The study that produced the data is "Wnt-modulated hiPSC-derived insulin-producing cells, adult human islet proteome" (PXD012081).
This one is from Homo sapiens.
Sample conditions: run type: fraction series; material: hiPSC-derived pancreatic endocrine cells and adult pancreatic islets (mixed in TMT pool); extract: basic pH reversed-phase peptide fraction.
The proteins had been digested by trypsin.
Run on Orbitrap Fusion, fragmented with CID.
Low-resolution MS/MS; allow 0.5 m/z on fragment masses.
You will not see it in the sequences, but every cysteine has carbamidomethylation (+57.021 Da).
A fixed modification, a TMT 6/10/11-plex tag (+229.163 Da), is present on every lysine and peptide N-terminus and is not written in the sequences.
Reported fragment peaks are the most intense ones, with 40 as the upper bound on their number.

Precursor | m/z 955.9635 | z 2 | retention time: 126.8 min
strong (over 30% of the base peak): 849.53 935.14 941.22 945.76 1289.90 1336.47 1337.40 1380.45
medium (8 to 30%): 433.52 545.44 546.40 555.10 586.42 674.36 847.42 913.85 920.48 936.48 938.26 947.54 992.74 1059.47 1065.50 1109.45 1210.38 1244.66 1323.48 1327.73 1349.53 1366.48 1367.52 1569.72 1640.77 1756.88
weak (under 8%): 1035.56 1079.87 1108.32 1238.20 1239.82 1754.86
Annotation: 1108.32 (y9), 555.10 (y9^2), 1366.48 (y11), 545.44 (b3), 674.36 (b4), 1349.53 (y11-NH3), 546.40 (b3 isotope)
Top hit: ISDEECFVLGMEPR (60%); or anything else (40%)
Observed mass: 1909.912 Da